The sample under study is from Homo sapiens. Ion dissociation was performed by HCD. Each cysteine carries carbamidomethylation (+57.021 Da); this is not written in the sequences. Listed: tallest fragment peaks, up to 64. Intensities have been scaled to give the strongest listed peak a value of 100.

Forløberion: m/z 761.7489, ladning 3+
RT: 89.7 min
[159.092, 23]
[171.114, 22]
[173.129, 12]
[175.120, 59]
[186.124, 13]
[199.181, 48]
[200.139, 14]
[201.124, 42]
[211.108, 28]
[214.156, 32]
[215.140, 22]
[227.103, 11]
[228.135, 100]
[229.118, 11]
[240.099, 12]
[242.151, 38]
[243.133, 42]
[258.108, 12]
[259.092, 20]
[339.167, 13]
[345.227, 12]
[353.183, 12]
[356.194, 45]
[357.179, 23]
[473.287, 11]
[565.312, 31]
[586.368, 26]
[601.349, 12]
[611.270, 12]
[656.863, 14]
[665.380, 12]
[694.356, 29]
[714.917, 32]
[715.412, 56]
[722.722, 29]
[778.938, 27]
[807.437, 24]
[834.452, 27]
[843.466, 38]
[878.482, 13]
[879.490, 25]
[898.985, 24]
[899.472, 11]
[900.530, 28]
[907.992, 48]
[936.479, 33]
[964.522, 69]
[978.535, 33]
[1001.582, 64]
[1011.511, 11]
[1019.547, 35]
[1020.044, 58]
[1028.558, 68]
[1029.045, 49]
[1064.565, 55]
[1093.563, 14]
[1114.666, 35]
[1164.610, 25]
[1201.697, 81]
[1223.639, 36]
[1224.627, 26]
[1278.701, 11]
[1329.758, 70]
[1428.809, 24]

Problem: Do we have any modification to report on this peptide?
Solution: None.

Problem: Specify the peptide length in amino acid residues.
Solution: 20 residues long.

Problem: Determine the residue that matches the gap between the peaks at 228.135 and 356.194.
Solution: gap=128.059; residue=glutamine (Q); residue mass=128.059

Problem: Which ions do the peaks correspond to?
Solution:
171.114,int GL
173.129,int SL-CO
200.139,a2
201.124,int SL
211.108,b2-NH3
214.156,int QL-CO
215.140,int LT
228.135,b2
240.099,int EQ-H2O
242.151,int QL
243.133,int LE
258.108,int EQ
259.092,int EE
339.167,b3-NH3
345.227,y3
356.194,b3
357.179,int EQV
601.349,y11²⁺
656.863,y12-NH3²⁺
665.380,y12²⁺
714.917,y13²⁺
778.938,y14²⁺
834.452,y15-H2O²⁺
843.466,y15²⁺
898.985,y16-H2O²⁺
899.472,y16-NH3²⁺
900.530,y8
907.992,y16²⁺
936.479,b8-H2O
964.522,y17²⁺
1001.582,y9
1019.547,y18-H2O²⁺
1020.044,y18-NH3²⁺
1028.558,y18²⁺
1114.666,y10
1201.697,y11
1329.758,y12
1428.809,y13

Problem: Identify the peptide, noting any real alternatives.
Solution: VQQLEEQVQSLTKELQGLRG
Match confidence: near certain

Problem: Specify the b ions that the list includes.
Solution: b2 and b3.

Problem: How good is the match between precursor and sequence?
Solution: The calculated m/z comes out at 761.7483, for an error of +0.8 ppm.

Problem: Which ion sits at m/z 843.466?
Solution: mz=843.466; ion=y15²⁺; description=the last 15 residues (EQVQSLTKELQGLRG), charge 2+

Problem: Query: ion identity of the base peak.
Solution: The peak at m/z 228.135 is assigned to b2, which represents the first 2 residues (VQ), charge 1+.